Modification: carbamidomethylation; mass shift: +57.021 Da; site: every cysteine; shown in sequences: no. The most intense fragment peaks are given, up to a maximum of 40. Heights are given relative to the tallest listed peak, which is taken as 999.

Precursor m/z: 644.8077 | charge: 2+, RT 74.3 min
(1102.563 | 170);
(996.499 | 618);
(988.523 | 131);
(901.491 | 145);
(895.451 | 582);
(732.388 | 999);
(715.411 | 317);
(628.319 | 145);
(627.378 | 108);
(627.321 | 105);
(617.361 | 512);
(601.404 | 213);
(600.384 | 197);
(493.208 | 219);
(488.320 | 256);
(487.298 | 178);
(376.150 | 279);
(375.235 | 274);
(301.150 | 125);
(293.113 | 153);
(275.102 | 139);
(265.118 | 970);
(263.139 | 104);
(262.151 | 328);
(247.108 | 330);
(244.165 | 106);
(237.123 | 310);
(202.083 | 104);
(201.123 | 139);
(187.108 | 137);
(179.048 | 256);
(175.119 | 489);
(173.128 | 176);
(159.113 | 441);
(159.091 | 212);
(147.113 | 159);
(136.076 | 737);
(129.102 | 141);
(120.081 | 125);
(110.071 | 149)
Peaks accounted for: y1 = 175.119 | y2 = 262.151 | y3 = 375.235 | y4 = 488.320 | y5 = 617.361 | y6 = 732.388 | y7 = 895.451 | y8 = 996.499 | b2 = 293.113 | b2-18 = 275.102 | b3-18 = 376.150 | a2 = 265.118 | int. LS-28 = 173.128 | int. LS = 201.123 | immonium Y = 136.076
Likeliest peptide: EYTYDELLSR, very high, 99%
Modified residues: none; Formula: C57H85N13O21; Calculated monoisotopic mass: 1287.5983 Da; Matched intensity: 59%; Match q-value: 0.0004; Protein match: Translation initiation factor 2, beta subunit (EIF-2beta) (A0A0F7SKF7); Residues: 185-194; Species: Phaffia rhodozyma
Likely also present: SVNSWDIVVNR, charge 2, m/z 644.84; its peaks: b2 = 187.108 | b3 = 301.150 | y4 = 487.298 | y5 = 600.384 | y6 = 715.411 | y7 = 901.491 | y8 = 988.523 | y9 = 1102.563

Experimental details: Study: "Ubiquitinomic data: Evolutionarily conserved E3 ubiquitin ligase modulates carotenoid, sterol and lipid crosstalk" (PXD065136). Source organism: Phaffia rhodozyma. Experimental condition: strain: CBS 6938; material: cells; time: 12 h culture; extract: K-ε-GG ubiquitin remnant peptide enrichment. The proteins had been digested by trypsin. MS instrument: Q Exactive HF-X | fragmentation: HCD.